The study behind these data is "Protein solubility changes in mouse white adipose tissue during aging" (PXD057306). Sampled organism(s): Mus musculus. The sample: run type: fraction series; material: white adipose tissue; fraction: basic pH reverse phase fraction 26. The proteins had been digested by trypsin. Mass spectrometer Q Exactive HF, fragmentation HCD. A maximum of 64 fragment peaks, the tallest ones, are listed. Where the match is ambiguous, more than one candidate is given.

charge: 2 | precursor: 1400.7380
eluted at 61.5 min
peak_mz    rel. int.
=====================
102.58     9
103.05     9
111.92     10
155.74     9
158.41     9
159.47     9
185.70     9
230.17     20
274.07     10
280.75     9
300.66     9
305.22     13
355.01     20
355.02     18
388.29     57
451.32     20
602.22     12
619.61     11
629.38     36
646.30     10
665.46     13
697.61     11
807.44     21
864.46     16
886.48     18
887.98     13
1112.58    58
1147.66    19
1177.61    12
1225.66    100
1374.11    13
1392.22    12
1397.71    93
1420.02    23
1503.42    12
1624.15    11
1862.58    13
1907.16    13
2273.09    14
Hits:
  [+42.0106]-SMNK[+304.2071]GPTLLDGDLPEQENVLQR (90%)
PTMs: acetylation on the N-terminus and a TMTpro tag on K4
Calculated mass: 2799.4397 Da
Cleavages seen: 7 of 21
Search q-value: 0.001
Protein's organism: Mus musculus
Neutral mass: 2799.461 Da
Residues whose order the peaks leave open: S1-K4, P6-D10, G11-D12, P14-E15, Q16-E17, N18-R22
Matched peaks: 305.22 tag ion, 629.38 y5, 807.44 b4, 864.46 b5, 886.48 y7, 1112.58 y9, 1225.66 y10, 1392.22 parent-NH3 2+, 1397.71 y12